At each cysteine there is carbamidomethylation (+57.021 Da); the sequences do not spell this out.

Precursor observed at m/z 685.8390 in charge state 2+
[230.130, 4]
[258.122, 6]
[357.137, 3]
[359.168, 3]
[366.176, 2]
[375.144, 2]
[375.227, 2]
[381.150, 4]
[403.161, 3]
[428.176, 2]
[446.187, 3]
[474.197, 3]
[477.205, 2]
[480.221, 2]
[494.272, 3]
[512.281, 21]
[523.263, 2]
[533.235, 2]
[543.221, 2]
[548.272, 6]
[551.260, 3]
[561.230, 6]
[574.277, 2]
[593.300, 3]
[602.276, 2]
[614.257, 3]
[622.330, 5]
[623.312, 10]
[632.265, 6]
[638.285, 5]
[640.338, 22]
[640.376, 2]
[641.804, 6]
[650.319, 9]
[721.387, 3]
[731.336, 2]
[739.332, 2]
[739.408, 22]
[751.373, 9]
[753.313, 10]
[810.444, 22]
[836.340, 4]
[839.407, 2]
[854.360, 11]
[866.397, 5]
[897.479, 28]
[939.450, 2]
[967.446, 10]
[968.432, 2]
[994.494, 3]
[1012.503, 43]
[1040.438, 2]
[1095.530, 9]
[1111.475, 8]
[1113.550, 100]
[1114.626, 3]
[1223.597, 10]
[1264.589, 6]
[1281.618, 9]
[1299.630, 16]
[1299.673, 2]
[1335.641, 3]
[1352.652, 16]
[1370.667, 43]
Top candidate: AWTDSAVQHDIK
Match probability: 99%
Modifications: none; Calculated mass: 1369.6626 Da; Bond coverage: 9 of 11; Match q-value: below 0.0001
Ions assigned:
[230.130, 4] = a2
[258.122, 6] = b2
[357.137, 3] = unknown
[359.168, 3] = b3
[366.176, 2] = int. HDI
[375.144, 2] = unknown
[375.227, 2] = unknown
[381.150, 4] = int. QHD
[403.161, 3] = int. WTD
[428.176, 2] = unknown
[446.187, 3] = unknown
[474.197, 3] = b4
[477.205, 2] = unknown
[480.221, 2] = int. VQHD
[494.272, 3] = y4-H2O
[512.281, 21] = y4
[523.263, 2] = unknown
[533.235, 2] = a5
[543.221, 2] = b5-H2O
[548.272, 6] = y10-H2O++
[551.260, 3] = unknown
[561.230, 6] = b5
[574.277, 2] = unknown
[593.300, 3] = unknown
[602.276, 2] = unknown
[614.257, 3] = b6-H2O
[622.330, 5] = y5-H2O
[623.312, 10] = y5-NH3
[632.265, 6] = b6
[638.285, 5] = unknown
[640.338, 22] = y5
[640.376, 2] = unknown
[641.804, 6] = y11-NH3++
[650.319, 9] = y11++
[721.387, 3] = unknown
[731.336, 2] = b7
[739.332, 2] = unknown
[739.408, 22] = y6
[751.373, 9] = unknown
[753.313, 10] = unknown
[810.444, 22] = y7
[836.340, 4] = unknown
[839.407, 2] = unknown
[854.360, 11] = unknown
[866.397, 5] = unknown
[897.479, 28] = y8
[939.450, 2] = unknown
[967.446, 10] = unknown
[968.432, 2] = unknown
[994.494, 3] = y9-H2O
[1012.503, 43] = y9
[1040.438, 2] = unknown
[1095.530, 9] = y10-H2O
[1111.475, 8] = b10
[1113.550, 100] = y10
[1114.626, 3] = unknown
[1223.597, 10] = unknown
[1264.589, 6] = unknown
[1281.618, 9] = y11-H2O
[1299.630, 16] = y11
[1299.673, 2] = unknown
[1335.641, 3] = unknown
[1352.652, 16] = unknown
[1370.667, 43] = precursor

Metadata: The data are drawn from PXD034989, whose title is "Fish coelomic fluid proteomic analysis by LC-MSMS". The protease used was trypsin. Acquisition instrument: timsTOF Pro.